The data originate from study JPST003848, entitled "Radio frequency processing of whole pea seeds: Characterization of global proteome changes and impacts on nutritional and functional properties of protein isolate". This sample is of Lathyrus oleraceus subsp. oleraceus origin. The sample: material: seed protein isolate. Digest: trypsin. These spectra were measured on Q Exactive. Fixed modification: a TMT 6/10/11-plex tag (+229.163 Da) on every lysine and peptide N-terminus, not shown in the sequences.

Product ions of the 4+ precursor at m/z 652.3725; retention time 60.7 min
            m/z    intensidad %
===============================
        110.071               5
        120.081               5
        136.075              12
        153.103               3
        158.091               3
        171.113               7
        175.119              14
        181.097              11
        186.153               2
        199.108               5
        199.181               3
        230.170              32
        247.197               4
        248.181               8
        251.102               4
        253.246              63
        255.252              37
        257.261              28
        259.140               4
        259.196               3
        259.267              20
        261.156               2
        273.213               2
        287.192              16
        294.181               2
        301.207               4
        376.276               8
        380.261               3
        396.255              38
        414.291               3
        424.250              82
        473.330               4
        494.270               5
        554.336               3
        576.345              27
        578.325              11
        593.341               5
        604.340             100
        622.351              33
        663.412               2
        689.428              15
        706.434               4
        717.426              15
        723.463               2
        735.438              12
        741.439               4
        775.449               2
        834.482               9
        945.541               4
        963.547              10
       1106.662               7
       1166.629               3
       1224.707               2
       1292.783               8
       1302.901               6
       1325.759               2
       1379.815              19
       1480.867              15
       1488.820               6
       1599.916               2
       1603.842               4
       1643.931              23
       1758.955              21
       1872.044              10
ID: GHPTLIDYTSTKGAIVAFTR
Estimated confidence: secure
Alternatives: none in contention
Elemental formula: C113[13C]8H194N28[15N]2O33
Intensity explained: 63%
Bonds covered: 14 of 19
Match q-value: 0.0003
Organism: Pisum sativum
Residues whose order the peaks leave open: T11-K12, G13-I15, A17-T19
Peak labels:
m/z 175.12: y1
m/z 494.27: y4
m/z 593.34: y5
m/z 834.48: y8
m/z 1292.78: y10
m/z 1379.82: y11
m/z 1480.87: y12
m/z 1643.93: y13
m/z 1758.96: y14
m/z 1872.04: y15
m/z 287.19: b1
m/z 424.25: b2
m/z 261.16: b3²⁺
m/z 622.35: b4
m/z 735.44: b5
m/z 963.55: b7
m/z 158.09: y1-NH3
m/z 259.14: y2-NH3
m/z 604.34: b4-H2O
m/z 717.43: b5-H2O
m/z 945.54: b7-H2O
m/z 259.20: a1
m/z 396.26: a2
m/z 171.11: internal VA
m/z 181.10: internal PT-H2O
m/z 199.11: internal PT
m/z 110.07: immonium H
m/z 120.08: immonium F
m/z 136.08: immonium Y
m/z 230.17: cleaved tag